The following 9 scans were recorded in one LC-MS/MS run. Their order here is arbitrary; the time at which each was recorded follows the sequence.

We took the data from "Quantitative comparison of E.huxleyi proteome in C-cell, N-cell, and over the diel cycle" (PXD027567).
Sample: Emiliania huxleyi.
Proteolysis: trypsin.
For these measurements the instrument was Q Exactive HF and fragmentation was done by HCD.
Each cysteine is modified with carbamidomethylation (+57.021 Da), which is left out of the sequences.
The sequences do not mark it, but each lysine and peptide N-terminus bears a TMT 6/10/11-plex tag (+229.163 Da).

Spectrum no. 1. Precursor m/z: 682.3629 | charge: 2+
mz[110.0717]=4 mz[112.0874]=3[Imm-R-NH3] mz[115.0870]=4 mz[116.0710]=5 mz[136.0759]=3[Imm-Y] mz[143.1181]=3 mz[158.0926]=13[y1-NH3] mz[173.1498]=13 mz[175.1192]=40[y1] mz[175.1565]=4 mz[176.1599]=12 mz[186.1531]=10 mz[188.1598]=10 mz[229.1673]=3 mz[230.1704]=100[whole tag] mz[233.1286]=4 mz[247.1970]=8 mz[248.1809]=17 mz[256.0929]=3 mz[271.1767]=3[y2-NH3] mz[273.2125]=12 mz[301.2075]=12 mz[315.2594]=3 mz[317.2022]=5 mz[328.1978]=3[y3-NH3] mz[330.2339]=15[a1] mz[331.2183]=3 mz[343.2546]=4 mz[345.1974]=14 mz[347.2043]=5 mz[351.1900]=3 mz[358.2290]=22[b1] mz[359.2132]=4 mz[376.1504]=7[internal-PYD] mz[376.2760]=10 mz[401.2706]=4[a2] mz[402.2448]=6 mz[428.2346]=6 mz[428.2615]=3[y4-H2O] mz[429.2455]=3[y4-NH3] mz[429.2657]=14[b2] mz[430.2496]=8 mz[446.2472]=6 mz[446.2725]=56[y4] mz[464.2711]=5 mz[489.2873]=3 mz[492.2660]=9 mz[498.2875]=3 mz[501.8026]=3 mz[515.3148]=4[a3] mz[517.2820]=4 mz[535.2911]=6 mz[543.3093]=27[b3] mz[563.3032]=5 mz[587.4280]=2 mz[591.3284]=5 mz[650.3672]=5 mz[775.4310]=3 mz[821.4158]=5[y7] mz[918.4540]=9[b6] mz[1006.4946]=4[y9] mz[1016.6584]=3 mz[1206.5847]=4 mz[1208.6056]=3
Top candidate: QANPYDTGLR (prob. 0.99)
Elution time: 47.7 minutes

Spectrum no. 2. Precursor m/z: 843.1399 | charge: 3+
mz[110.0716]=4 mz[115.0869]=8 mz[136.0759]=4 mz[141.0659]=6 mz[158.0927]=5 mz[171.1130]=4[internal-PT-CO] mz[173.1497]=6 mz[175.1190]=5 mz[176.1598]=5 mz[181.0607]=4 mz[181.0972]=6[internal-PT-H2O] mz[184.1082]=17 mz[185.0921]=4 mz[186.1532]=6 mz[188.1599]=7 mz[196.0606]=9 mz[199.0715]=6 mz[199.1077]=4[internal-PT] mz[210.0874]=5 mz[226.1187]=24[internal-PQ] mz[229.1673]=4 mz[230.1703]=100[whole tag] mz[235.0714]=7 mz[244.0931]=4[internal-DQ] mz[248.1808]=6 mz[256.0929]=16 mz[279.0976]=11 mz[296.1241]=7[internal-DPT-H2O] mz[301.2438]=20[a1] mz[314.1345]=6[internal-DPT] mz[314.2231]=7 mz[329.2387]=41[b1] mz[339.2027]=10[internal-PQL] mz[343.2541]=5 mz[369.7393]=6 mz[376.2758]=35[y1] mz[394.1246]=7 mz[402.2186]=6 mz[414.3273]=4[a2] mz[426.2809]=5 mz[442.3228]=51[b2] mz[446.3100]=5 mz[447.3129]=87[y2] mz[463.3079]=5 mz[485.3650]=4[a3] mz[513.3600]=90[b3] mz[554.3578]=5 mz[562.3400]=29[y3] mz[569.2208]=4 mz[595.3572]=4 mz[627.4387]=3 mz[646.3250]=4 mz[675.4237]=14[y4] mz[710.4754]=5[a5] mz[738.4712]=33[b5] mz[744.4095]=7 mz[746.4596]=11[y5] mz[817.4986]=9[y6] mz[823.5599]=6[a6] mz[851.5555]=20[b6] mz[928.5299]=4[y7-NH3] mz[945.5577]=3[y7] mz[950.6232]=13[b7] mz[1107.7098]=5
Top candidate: VLAPQLVGM(ox)DPTDQAAIDAK (prob. 0.90)
Elution time: 155.0 minutes

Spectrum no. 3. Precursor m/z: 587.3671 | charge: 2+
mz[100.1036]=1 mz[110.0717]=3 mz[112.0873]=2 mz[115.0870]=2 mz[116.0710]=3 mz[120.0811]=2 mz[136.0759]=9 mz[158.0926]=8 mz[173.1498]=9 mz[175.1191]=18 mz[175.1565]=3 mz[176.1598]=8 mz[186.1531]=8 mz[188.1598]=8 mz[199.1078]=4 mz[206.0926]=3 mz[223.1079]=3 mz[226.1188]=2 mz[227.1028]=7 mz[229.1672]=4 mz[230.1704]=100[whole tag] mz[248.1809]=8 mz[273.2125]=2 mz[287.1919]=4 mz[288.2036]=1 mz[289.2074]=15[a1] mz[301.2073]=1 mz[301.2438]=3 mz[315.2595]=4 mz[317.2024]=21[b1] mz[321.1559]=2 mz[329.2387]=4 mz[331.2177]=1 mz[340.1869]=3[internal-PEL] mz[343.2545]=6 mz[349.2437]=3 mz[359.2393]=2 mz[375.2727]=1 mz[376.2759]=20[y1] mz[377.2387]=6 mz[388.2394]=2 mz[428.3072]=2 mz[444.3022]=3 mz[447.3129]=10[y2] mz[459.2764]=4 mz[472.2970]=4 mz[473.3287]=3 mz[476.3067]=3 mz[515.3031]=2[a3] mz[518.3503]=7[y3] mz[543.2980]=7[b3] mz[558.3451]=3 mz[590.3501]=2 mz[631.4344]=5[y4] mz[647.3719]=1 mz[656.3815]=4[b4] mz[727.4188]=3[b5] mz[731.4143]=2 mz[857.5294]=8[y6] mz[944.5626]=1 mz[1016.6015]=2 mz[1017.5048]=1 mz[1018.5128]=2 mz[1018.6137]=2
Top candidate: SPELAAK (prob. 0.90)
Elution time: 53.3 minutes

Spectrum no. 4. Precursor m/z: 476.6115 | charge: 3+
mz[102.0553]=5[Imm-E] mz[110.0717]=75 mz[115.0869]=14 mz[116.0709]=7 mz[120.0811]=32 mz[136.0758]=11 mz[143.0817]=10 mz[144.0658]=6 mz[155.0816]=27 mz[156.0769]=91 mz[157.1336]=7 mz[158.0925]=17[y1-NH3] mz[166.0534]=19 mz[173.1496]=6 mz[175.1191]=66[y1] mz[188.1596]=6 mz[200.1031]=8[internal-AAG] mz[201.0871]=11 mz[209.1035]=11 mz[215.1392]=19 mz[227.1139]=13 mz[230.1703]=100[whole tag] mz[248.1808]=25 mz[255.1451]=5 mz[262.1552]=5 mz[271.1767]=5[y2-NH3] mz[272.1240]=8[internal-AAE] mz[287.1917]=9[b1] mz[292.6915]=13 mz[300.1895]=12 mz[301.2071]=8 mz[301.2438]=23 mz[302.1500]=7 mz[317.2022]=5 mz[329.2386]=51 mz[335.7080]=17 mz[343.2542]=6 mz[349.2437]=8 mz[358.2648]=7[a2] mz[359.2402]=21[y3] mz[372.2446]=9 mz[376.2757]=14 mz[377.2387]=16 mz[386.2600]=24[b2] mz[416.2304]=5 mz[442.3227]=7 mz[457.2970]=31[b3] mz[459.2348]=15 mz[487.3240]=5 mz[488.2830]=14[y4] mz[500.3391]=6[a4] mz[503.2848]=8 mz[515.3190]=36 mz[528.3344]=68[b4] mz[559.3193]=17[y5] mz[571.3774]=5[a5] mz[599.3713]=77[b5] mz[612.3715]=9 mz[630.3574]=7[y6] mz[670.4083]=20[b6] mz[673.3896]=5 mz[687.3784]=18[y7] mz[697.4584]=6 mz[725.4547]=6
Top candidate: GVAAAAAGAAEALR (prob. 0.99)
Elution time: 128.9 minutes

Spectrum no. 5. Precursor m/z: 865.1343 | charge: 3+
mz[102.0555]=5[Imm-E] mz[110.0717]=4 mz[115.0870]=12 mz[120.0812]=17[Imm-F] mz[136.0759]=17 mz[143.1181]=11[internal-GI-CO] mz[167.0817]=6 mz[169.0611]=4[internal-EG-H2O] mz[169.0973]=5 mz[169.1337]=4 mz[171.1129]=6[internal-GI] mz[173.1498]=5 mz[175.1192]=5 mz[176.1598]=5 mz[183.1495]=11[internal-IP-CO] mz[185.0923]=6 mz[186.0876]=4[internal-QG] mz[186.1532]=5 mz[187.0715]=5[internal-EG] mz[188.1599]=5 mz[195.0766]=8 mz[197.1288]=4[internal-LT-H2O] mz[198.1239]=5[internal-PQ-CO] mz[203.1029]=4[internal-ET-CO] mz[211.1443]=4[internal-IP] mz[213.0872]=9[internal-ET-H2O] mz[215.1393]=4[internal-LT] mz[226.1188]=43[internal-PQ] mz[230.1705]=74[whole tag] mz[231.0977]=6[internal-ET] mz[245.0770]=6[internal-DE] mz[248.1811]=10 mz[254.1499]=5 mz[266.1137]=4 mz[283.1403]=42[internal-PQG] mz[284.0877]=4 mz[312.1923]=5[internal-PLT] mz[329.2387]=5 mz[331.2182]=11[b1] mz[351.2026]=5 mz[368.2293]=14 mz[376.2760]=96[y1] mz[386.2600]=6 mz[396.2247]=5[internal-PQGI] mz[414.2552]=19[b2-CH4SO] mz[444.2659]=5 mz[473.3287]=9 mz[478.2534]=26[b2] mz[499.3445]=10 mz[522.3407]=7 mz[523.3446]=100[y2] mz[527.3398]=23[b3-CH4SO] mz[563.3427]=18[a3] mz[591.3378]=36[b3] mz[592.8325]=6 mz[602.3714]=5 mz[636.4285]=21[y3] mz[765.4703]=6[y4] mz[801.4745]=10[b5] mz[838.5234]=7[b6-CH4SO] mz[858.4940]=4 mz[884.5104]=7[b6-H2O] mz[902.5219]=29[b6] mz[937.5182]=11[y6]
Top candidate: TM(ox)IPLTPQGIETEGDEIFK (prob. 0.99)
Elution time: 216.2 minutes

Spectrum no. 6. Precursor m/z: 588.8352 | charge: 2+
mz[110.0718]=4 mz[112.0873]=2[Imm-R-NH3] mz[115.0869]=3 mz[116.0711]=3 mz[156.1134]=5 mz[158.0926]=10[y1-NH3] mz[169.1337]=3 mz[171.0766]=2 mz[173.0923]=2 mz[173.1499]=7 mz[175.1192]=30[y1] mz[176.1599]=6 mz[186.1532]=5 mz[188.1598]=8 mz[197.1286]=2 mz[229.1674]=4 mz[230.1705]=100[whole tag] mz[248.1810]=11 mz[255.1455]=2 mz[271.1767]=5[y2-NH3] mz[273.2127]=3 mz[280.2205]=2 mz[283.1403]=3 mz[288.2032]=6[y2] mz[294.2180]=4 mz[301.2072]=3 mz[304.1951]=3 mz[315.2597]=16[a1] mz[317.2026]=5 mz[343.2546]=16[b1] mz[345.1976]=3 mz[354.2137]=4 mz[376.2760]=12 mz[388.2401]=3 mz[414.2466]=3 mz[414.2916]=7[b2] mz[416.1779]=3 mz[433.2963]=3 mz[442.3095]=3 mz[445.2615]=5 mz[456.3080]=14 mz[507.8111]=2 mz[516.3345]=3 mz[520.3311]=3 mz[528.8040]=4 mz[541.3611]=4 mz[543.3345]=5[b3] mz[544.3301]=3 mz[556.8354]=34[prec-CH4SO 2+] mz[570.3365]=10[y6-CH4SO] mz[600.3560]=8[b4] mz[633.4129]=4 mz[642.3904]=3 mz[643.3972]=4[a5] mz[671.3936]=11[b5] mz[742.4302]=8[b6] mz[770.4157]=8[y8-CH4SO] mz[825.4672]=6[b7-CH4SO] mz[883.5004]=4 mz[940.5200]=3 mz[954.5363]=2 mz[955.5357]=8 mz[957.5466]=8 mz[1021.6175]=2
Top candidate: IAEGAAM(ox)IR (prob. 0.99)
Elution time: 58.3 minutes

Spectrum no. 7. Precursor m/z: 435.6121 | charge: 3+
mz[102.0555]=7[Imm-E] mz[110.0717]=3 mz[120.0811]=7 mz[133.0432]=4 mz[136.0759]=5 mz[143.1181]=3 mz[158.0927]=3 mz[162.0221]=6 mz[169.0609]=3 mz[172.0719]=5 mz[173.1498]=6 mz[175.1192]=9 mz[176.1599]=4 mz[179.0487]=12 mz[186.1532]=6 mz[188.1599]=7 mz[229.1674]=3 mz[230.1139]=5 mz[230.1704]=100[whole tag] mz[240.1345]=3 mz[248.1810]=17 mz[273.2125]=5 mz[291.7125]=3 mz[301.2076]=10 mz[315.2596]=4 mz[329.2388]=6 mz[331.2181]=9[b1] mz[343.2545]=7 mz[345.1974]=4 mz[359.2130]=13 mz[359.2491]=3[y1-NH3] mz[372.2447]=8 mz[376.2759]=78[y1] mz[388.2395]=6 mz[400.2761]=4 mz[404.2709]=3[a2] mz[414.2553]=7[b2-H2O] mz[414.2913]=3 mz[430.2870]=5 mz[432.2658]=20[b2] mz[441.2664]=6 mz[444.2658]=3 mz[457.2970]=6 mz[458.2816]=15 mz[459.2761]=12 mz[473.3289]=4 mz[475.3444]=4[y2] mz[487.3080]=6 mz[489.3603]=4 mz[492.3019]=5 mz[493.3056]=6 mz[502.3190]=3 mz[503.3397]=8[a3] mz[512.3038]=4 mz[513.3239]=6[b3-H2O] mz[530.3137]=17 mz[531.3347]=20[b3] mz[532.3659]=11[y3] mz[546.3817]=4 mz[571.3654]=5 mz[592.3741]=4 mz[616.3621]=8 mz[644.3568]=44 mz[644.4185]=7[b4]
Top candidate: TTVLEGVK (prob. 0.99)
Elution time: 102.8 minutes

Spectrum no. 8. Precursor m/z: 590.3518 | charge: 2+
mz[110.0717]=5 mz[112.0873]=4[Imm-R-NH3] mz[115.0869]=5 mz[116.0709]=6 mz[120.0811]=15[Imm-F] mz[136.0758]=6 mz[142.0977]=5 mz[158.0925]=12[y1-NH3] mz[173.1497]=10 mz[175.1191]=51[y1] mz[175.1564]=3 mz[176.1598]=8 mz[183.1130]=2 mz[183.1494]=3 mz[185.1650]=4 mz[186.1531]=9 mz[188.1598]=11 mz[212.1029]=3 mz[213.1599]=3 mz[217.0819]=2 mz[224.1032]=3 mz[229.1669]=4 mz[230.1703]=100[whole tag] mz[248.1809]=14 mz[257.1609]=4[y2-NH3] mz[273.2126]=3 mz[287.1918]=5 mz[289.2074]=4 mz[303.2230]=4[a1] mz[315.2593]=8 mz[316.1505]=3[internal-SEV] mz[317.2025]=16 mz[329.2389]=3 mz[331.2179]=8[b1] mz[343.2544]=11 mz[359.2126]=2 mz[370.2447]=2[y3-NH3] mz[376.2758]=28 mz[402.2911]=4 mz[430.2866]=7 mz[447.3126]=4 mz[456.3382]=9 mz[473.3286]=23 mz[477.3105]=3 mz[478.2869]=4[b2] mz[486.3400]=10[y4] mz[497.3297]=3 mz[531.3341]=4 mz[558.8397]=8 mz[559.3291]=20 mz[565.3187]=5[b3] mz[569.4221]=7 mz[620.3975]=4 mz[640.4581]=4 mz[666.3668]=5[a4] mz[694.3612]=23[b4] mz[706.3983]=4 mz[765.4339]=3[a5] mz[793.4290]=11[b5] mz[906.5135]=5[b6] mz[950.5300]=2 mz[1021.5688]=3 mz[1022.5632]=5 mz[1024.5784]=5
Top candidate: TFSEVLVR (prob. 0.99)
Elution time: 119.0 minutes

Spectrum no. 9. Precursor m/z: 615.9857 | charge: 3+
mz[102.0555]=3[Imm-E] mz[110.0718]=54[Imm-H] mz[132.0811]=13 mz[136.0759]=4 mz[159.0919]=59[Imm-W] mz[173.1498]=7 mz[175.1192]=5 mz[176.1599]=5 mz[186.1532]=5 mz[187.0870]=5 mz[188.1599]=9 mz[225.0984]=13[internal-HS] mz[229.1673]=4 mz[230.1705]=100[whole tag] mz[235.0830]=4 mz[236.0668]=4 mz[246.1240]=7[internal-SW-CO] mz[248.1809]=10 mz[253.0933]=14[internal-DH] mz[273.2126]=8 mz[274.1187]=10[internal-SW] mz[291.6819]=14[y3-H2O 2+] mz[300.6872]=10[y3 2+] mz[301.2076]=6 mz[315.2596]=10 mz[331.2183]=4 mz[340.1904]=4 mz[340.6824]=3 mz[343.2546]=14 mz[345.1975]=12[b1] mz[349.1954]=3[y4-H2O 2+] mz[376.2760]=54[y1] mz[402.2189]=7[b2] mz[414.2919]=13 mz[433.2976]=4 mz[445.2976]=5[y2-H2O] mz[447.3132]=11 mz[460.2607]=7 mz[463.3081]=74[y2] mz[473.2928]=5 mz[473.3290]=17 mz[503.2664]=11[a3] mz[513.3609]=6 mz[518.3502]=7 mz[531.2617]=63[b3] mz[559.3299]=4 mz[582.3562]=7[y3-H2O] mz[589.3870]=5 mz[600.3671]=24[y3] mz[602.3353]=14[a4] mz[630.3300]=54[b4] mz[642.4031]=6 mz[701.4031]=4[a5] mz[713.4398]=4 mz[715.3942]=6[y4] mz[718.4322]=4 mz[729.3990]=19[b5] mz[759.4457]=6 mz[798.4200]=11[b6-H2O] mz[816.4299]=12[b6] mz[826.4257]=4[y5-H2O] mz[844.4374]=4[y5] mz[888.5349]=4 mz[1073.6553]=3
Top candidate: DGEVVSWEDHSK (prob. 0.99)
Elution time: 84.1 minutes